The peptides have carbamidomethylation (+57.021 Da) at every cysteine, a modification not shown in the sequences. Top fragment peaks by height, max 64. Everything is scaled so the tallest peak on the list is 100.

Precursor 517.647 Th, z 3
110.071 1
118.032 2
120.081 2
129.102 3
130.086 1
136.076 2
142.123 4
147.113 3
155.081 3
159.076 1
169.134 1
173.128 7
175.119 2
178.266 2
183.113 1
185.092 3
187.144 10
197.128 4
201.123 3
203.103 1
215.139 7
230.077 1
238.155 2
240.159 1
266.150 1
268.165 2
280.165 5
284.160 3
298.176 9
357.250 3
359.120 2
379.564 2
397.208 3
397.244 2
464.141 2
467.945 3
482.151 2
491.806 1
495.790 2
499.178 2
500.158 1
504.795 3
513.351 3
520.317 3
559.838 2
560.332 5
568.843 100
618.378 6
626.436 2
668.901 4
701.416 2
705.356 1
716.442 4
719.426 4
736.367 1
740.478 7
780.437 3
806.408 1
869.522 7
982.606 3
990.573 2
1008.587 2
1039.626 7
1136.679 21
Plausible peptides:
* ITTVPGLENIRPLK (confidence 99%)
Calculated monoisotopic mass: 1549.9192 Da
Matched intensity: 78%
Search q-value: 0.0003
Protein match: MAP-homologous protein 1 (MHP1, P43638)
Protein's organism: Saccharomyces cerevisiae
Neutral mass: 1549.919 Da
Assigned peaks: 129.102 = y1-H2O | 130.086 = y1-NH3 | 147.113 = y1 | 155.081 = int PG | 173.128 = int TV-CO | 183.113 = int TV-H2O | 185.092 = int TT-H2O | 187.144 = a2 | 197.128 = b2-H2O | 201.123 = int TV | 203.103 = int TT | 215.139 = b2 | 268.165 = int PGL | 298.176 = b3-H2O | 357.250 = y3 | 397.208 = int PGLE | 397.244 = b4-H2O | 491.806 = y8 2+ | 513.351 = y4 | 520.317 = y9 2+ | 559.838 = y10-H2O 2+ | 560.332 = y10-NH3 2+ | 568.843 = y10 2+ | 618.378 = y11 2+ | 626.436 = y5 | 668.901 = y12 2+ | 719.426 = y13 2+ | 740.478 = y6 | 869.522 = y7 | 982.606 = y8 | 1039.626 = y9 | 1136.679 = y10

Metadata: Source species: Saccharomyces cerevisiae. Experimental condition: material: recombinant full-length Sgo1 with condensin holo-complex; treatment: BS3 crosslinking; extract: gel band, GluC then trypsin digest. Digestion protease: trypsin. MS used: Orbitrap Fusion Lumos.